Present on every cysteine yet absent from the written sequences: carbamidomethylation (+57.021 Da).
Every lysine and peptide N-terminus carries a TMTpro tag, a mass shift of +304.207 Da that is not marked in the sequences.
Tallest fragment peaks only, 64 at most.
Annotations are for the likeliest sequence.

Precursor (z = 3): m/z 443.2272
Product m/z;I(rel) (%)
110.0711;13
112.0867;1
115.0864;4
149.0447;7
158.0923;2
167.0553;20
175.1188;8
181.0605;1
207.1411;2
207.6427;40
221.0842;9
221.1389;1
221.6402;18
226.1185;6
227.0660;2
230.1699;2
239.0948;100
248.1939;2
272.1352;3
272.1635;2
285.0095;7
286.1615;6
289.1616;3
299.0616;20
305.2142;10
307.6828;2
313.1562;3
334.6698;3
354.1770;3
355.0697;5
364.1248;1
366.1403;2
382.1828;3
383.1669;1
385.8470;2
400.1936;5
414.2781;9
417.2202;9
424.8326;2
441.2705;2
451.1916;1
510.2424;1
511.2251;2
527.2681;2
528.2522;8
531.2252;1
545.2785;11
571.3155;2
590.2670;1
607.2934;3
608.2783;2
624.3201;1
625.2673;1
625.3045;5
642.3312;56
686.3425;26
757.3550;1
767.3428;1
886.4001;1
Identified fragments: 110.07: immonium H; 112.09: immonium R-NH3; 158.09: y1-NH3; 175.12: y1; 221.64: b1++; 226.12: int PQ; 272.14: y2-NH3; 286.16: b2++; 289.16: y2; 305.21: whole tag; 313.16: y5-NH3++; 334.67: b3-H2O++; 354.18: int PQQ; 400.19: y3-NH3; 414.28: a1; 417.22: y3; 527.27: y4-H2O; 528.25: y4-NH3; 545.28: y4; 571.32: b2; 625.30: y5-NH3; 642.33: y5; 686.34: b3; 757.36: y6; 886.40: y7
Candidate peptides: {"HEDPQQNR": 0.99}
Mods: only the fixed ones; Theoretical neutral mass: 1326.6601 Da; Mass error: -0.3 ppm; Matched intensity: 46%; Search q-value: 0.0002; Protein match: Calpain-5 (Capn5, O08688); Precursor neutral mass: 1326.660 Da

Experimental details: The sample originates from Mus musculus. Conditions of this sample: material: chondrocytes; extract: total protein (unenriched); fraction: 07. The enzyme used for digestion was trypsin. Instrument = Orbitrap Fusion Lumos.